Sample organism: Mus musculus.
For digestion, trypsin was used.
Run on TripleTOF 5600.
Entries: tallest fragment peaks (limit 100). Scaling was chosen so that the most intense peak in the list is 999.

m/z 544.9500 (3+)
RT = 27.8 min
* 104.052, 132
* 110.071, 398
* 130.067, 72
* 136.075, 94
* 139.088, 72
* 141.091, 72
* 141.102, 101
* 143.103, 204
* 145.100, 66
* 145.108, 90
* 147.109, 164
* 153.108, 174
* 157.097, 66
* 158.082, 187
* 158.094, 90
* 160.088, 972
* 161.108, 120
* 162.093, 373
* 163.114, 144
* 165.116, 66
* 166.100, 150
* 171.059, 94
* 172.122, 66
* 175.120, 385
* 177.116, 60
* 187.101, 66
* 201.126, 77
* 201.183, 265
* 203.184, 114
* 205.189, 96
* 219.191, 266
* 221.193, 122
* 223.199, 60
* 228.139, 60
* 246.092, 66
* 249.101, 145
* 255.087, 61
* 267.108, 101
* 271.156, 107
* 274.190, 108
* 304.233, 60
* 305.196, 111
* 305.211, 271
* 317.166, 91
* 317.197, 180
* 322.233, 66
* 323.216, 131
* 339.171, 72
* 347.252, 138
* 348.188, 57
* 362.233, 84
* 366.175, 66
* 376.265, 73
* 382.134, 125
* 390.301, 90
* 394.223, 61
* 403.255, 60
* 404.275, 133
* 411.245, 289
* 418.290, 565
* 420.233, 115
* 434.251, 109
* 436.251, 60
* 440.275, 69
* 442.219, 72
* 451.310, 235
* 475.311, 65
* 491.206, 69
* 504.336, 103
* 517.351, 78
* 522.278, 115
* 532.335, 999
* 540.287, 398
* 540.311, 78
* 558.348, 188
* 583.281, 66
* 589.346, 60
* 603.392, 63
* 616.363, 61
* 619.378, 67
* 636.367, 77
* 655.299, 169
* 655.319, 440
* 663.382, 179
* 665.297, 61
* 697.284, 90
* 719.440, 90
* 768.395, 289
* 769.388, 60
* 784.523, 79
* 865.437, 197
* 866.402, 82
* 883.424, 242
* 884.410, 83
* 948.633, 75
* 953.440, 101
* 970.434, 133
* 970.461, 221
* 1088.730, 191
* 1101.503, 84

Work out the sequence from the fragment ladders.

Precursor neutral mass is 1631.828 Da (m/z 544.9500, charge state 3+).

In the y series, reading runs from the C-terminus and begins at water plus a proton (19.018):
y1 175.120: +156.102 = R
y2 274.190: +99.070 = V
y3 411.245: +137.055 = H
y4 540.287: +129.042 = E
y5 655.319: +115.032 = D
y6 768.395: +113.076 = L/I
y7 883.424: +115.029 = D
y8 970.461: +87.037 = S
y9 1101.503: +131.042 = M
Interval from the last y ion to the full peptide (MH+): 531.33 = a gap that fits A + R, or L/I + N, or Q + V, after taking off the terminal +304.21 (order open)

b series (read from the N-terminus; start 1.007, a proton):
b1 418.290: +417.283 = L/I with the terminal +304.21
b2 532.335: +114.045 = N
b3 663.382: +131.047 = M
b5 865.437: +202.055 = a gap that fits D + S (order open)

For the matched peptide, [iTRAQ8plex]-LNMSDLDEHVR, the calculated mass is 1631.824 Da. The mass differences alone cannot distinguish L from I.

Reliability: very likely
Interpreted peaks:
| m/z | ion |
|---|---|
| 532.335 | b2 |
| 418.290 | b1 |
| 655.319 | y5 |
| 110.071 | Imm-H |
| 540.287 | y4 |
| 175.120 | y1 |
| 768.395 | y6 |
| 411.245 | y3 |
| 305.211 | cleaved tag |
| 883.424 | y7 |
| 970.461 | y8 |
| 865.437 | b5 |
| 663.382 | b3 |
| 104.052 | Imm-M |
| 382.134 | int(DEH) |
| 522.278 | y4-18 |
| 274.190 | y2 |
| 504.336 | a2 |
| 953.440 | y8-17 |
| 158.094 | y1-17 |
| 390.301 | a1 |
| 1101.503 | y9 |
| 866.402 | y7-17 |
| 442.219 | y7^2+ |
| 366.175 | int(EHV) |
| 394.223 | y3-17 |